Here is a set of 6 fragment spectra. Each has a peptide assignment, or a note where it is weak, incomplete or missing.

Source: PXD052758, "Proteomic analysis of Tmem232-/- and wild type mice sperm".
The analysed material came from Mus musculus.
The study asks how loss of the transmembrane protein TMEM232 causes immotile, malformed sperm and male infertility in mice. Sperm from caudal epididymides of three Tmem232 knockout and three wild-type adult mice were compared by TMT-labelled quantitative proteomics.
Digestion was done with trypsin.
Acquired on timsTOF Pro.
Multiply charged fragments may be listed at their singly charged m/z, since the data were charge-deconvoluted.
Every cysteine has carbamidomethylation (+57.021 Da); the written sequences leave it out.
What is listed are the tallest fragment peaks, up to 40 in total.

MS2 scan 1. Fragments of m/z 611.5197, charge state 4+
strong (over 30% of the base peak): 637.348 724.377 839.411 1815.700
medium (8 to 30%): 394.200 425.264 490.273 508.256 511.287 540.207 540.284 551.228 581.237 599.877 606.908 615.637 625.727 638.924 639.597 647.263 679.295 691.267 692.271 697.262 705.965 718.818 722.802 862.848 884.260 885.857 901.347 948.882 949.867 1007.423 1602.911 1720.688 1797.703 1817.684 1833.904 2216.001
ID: QTVTVVPGGCFFASDDSFAMIR with a calcium ion in place of two protons (+37.947 Da); the site is not settled (tentative, 40%)
Annotation:
y4 490.273
b5-H2O 511.287
y9++ 540.207
y5 637.348
y12++ 722.802
y6 724.377
y7 839.411
y17-H2O++ 948.882
y18++ 1007.423
y16-H2O 1797.703
y16 1815.700

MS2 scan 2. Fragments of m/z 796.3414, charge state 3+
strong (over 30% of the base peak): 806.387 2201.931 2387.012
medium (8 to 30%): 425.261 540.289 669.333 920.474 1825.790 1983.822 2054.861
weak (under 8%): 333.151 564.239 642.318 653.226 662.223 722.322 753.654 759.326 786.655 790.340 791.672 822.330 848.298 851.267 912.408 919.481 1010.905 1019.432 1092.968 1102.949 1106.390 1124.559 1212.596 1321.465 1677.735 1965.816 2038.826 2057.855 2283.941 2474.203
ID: NAFACFDEEASGFIHEDHLR with a sodium ion in place of a proton (+21.982 Da); the site is not settled (good, 90%)
Annotation:
b3 333.151
y3 425.261
y4 540.289
y5 669.333
p-H2O+++ 790.340
y6 806.387
b7 848.298
y15++ 912.408
y7 919.481
y17-NH3++ 1019.432
y18-NH3++ 1092.968
b9 1106.390
b12 1321.465
y16-H2O 1965.816
y16 1983.822
y17 2054.861
y18 2201.931
p 2387.012

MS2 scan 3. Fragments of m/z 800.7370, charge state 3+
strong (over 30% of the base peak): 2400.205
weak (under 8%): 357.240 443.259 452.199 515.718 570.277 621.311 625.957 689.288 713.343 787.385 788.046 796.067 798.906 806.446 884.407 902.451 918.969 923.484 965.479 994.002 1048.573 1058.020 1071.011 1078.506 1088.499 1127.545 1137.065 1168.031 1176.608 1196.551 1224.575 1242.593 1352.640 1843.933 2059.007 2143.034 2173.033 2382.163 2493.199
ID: KVNESTQNWHQLEN(deam)IGNFIK (tentative, 45%); or KVNESTQNWHQLENIGN(deam)FIK (tentative, 40%)
These differ only in where the modification sits.
Annotation, taking the likeliest candidate:
b7 787.385
y13-NH3++ 798.906
y7 806.446
b8-NH3 884.407
y16++ 965.479
y9 1048.573
b18++ 1071.011
y18-NH3++ 1078.506
b19++ 1127.545
y10 1176.608
b10 1224.575
b11 1352.640
y17 2059.007
y18 2173.033
p 2400.205

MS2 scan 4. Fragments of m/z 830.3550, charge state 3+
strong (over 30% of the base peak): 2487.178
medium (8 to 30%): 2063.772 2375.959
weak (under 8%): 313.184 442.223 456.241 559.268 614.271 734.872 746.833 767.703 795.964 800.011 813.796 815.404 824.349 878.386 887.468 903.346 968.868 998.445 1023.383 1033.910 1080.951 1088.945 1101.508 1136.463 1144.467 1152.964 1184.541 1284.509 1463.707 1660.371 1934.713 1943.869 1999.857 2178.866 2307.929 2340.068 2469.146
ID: IAQLEEELEEEQGNM(ox)EAMSDR, carrying a sodium ion in place of a proton (+21.982 Da) at an undetermined site (speculative, 25%); or IAQLEEELEEEQGNMEAM(ox)SDR + a sodium ion in place of a proton (+21.982 Da) (site open) (speculative, 15%)
These differ only in where the modification sits.
Annotation, taking the likeliest candidate:
b3 313.184
p-H2O+++ 824.349
y15++ 903.346
y17-H2O++ 1023.383
y18++ 1088.945
y19-NH3++ 1144.467
y19++ 1152.964
y16 1934.713
y17 2063.772
y20 2375.959

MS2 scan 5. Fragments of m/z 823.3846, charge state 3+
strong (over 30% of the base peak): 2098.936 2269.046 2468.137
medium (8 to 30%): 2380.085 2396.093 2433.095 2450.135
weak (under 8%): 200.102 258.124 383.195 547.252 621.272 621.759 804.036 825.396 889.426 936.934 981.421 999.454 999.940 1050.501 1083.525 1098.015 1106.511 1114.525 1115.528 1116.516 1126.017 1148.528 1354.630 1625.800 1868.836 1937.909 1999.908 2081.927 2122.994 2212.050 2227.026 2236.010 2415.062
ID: unknown

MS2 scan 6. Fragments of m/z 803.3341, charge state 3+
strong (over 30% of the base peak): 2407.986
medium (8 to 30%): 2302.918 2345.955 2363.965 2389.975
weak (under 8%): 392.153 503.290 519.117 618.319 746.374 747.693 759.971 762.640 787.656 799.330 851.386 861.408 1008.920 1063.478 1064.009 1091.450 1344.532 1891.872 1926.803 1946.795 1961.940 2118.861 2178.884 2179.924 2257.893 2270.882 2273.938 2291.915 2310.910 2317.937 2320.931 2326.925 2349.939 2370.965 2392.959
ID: NNYATMRP(ox)DSTEIDQDTINR and a calcium ion in place of two protons (+37.947 Da), position not fixed by the fragments (speculative, 25%); or NNYATM(ox)RPDSTEIDQDTINR with a calcium ion in place of two protons (+37.947 Da) (unlocalised) (speculative, 15%)
These differ only in where the modification sits.
Annotation, taking the likeliest candidate:
b3 392.153
y4 503.290
y5 618.319
y6 746.374
b7 851.386
y7 861.408
y17++ 1008.920
y18 2179.924
p 2407.986